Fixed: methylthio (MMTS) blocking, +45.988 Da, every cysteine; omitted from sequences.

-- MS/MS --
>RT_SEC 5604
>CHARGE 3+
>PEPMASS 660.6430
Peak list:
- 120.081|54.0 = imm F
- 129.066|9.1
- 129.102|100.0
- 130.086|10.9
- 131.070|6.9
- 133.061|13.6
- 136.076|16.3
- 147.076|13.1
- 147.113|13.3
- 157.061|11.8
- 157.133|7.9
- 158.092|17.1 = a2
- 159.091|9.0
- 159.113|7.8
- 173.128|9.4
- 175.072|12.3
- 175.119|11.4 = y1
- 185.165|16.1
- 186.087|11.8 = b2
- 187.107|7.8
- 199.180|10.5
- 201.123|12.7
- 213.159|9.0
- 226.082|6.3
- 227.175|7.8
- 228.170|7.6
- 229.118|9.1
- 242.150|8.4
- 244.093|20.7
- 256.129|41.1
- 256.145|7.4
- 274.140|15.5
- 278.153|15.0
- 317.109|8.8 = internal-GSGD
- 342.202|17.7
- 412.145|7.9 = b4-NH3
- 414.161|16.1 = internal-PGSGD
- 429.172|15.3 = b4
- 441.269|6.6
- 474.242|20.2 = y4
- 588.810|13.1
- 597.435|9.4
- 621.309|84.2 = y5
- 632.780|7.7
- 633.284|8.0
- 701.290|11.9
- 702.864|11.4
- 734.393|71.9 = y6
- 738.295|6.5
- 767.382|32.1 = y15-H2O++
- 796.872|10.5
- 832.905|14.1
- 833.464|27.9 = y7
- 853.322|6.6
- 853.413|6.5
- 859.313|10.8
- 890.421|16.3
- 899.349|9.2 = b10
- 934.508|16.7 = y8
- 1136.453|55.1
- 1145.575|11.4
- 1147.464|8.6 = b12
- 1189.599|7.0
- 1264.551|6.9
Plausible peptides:
  NAQDPGSGDGFTVIFNNAR - 99%
Formula: C84H126N26O30
Calculated monoisotopic mass: 1978.9133 Da
Cleavages seen: 9 of 18
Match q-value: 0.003
Measured neutral mass: 1978.907 Da
Order not shown by the fragments: N1-A2, Q3-D4, P5-G10, N16-A18

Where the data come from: The analysed material came from Marchantia polymorpha. The sample was digested using trypsin. Instrument: Orbitrap Exploris 480 (fragmentation by HCD).